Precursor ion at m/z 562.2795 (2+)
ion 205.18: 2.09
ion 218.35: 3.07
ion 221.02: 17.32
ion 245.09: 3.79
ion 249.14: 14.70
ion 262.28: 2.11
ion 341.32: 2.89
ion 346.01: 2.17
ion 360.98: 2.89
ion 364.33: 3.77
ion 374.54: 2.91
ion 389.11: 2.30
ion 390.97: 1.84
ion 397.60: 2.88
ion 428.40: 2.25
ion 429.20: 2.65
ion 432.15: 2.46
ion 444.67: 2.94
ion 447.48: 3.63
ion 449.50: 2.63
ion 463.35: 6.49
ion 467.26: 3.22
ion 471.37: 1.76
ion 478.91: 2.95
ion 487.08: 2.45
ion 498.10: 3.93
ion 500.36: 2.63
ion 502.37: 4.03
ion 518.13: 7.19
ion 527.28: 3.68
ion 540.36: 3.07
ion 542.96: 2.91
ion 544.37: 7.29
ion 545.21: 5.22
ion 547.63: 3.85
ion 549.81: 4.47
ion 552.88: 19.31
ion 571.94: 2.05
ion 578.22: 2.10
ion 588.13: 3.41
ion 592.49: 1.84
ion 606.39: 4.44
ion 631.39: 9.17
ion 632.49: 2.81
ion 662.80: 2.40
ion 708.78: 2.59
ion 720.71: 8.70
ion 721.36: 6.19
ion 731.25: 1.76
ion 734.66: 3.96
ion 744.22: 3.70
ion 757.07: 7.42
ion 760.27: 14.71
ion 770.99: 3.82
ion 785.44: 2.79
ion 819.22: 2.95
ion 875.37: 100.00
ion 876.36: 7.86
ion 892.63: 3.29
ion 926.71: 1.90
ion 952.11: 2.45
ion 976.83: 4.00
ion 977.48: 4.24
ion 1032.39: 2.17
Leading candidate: TFDEIELEK - 0.99
Chemical formula: C50H78N10O19; Calculated mass: 1122.5445 Da; Precursor mass error: -0.0 ppm; Matched intensity: 54%; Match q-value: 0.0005; Residues whose order the peaks leave open: T1-F2, L7-E8
Matched peaks: 389.11 y3, 631.39 y5, 760.27 y6, 875.37 y7, 249.14 b2, 364.33 b3, 606.39 b5, 977.48 b8, 500.36 y4-H2O, 346.01 b3-H2O, 221.02 a2, 552.88 precursor-H2O^2, 632.49 y5 M+1, 876.36 y7 M+1

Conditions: The analysed material came from Oryza sativa. Sample details: material: undifferentiated cultured cells; extract: tryptic digest; fraction: SCX fraction 2. Enzyme: trypsin. The instrument in this experiment was LTQ Orbitrap. Fragments were measured at unit resolution, so match them within 0.5 m/z.